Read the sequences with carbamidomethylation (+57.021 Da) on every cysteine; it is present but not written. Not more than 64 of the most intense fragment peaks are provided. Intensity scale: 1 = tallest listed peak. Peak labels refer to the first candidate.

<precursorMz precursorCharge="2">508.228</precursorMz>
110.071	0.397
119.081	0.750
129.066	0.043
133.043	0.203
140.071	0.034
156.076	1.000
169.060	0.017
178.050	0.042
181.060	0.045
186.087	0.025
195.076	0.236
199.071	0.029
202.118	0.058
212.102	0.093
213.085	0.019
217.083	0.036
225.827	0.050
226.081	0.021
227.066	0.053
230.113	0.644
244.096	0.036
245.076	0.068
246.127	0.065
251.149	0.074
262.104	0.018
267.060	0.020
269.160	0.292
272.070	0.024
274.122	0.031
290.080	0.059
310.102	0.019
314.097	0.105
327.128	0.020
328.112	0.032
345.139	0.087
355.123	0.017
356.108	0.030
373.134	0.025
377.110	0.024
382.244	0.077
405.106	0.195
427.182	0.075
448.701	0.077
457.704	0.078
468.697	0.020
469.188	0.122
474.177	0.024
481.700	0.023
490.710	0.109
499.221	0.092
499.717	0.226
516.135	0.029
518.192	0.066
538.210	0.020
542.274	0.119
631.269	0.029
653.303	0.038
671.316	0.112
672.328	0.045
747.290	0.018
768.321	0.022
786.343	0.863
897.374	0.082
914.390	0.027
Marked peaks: 156.076 y1 +H | 269.160 y2 +L | 382.244 y3 +I | 542.274 y4 +C | 671.316 y5 +E | 786.343 y6 +D | 457.704 y7²⁺ +Q | 230.113 b2 +TQ | 345.139 b3 +D | 474.177 b4 +E | 747.290 b6 +CI | 251.149 y2-H2O | 653.303 y5-H2O | 897.374 y7-NH3 | 448.701 y7-H2O²⁺ | 212.102 b2-H2O | 213.085 b2-NH3 | 327.128 b3-H2O | 328.112 b3-NH3 | 202.118 a2 | 499.221 precursor-H2O²⁺ | 499.717 precursor-NH3²⁺ | 217.083 int DE-CO | 227.066 int DE-H2O | 245.076 int DE | 246.127 int CI-CO | 272.070 int EC-H2O | 274.122 int CI | 290.080 int EC | 355.123 int QDE-H2O | 373.134 int QDE | 405.106 int DEC | 518.192 int DECI | 110.071 imm H | 133.043 imm C(cam)
Rank 1: TQDECILH
Confidence in the match: 99%
PTMs: only the fixed ones
Elemental formula: C41H66N12O16S
Calculated monoisotopic mass: 1014.4440 Da
Bond coverage: 7 of 7
Observed mass: 1014.441 Da
Cleavage: one end was not made by the enzyme

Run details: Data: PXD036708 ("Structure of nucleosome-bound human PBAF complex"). The sample was taken from Homo sapiens. Peptides were produced with trypsin as the protease. Which instrument and fragmentation? Q Exactive and HCD.